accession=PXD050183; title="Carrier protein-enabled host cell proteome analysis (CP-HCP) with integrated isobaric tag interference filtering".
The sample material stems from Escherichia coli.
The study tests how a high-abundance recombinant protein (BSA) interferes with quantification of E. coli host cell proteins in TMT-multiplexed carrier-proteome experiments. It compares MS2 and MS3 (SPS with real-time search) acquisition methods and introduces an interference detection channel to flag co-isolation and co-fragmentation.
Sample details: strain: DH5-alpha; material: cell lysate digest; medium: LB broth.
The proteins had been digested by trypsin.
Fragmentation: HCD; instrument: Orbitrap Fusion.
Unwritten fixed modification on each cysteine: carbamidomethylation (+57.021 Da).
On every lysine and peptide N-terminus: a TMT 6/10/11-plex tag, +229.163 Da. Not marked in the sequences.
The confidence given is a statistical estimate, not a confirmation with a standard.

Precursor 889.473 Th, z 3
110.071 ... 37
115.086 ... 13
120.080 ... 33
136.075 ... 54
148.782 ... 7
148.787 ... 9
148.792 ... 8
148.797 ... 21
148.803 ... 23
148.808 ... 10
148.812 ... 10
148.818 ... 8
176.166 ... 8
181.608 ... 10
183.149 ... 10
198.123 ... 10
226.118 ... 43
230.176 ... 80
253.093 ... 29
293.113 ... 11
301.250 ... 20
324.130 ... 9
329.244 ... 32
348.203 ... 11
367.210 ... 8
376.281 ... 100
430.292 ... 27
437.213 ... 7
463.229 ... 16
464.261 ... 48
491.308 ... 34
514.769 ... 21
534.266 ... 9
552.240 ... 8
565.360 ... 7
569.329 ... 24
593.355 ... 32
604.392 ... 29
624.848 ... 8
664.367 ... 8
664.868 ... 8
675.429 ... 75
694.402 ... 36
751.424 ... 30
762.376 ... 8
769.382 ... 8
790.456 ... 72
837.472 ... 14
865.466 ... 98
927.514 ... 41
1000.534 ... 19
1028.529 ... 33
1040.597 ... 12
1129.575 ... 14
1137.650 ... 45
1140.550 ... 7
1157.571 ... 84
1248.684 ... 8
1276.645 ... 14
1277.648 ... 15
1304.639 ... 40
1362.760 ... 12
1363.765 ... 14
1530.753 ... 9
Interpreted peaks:
376.281	y1
865.466	b6
1157.571	b8
675.429	y4
790.456	y5
136.075	imm. Y
464.261	y6^2
1137.650	y8
226.118	int. PQ
927.514	y6
1304.639	b9
110.071	imm. H
694.402	b4
491.308	y2
120.080	imm. F
1028.529	b7
329.244	b1
593.355	b3
751.424	b5
604.392	y3
253.093	int. HD
430.292	b2
569.329	y8^2
301.250	a1
1000.534	a7
463.229	int. PLHD
1277.648	a9 13C
1363.765	y10 13C
1129.575	a8
1276.645	a9
837.472	a6
1362.760	y10
1040.597	y7
348.203	int. PLH
293.113	int. YE
198.123	int. PQ-28
534.266	int. PLHDA
324.130	int. HDA
624.848	y9-17^2
1248.684	y9-17
565.360	a3
437.213	int. LHDA
1140.550	b8-17
Candidate: VTYTGNYEFPQPLHDALDK
ID confidence: secure, 99%
Modified residues: only the fixed ones
Calculated monoisotopic mass: 2665.3794 Da
Share of listed intensity explained: 82%
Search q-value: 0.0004
Observed mass: 2665.397 Da
Specificity: one end was not made by the enzyme